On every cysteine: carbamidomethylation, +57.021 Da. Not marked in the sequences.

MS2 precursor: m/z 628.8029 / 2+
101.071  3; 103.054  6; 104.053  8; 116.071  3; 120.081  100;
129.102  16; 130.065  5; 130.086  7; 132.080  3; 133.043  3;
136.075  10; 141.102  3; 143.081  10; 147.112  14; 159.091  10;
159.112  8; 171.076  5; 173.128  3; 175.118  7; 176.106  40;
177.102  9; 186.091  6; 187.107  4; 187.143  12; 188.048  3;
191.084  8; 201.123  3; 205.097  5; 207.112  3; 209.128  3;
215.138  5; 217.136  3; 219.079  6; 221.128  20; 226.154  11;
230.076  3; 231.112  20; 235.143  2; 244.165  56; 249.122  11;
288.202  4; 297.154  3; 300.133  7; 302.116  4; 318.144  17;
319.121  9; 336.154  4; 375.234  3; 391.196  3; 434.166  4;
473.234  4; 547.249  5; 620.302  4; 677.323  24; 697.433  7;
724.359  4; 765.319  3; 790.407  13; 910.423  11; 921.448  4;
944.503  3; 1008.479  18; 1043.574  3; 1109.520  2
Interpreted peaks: 147.11 [y1]; 244.17 [y2]; 473.23 [y4]; 620.30 [y5]; 677.32 [y6]; 790.41 [y7]; 921.45 [y8]; 1008.48 [y9]; 1109.52 [y10]; 249.12 [b2]; 336.15 [b3]; 129.10 [y1-18]; 130.09 [y1-17]; 226.15 [y2-18]; 231.11 [b2-18]; 318.14 [b3-18]; 221.13 [a2]; 177.10 [GF-28 internal]; 191.08 [SM-28 internal]; 205.10 [GF internal]; 219.08 [SM internal]; 230.08 [ND internal]; 434.17 [GFND internal]; 104.05 [M immonium]; 120.08 [F immonium]
Possible identities:
* FTSMLGFNDPK 99%
Molecular formula: C57H85N13O17S
Matched intensity: 62%
Bond coverage: 9 of 10
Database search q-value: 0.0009
Source protein: Citrate synthase (bma-cts-1, A0A0H5S3C9)
Location: 294-304
Taxon: Brugia malayi
Observed mass: 1255.591 Da
Termini: one end was not made by the enzyme
Order taken from the database: N8-D9

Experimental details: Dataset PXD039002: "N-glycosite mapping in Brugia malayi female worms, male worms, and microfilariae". In terms of species, the sample is from Brugia malayi. Cleaved with trypsin. The peptide ions were fragmented by HCD; the mass spectrometer was Q Exactive.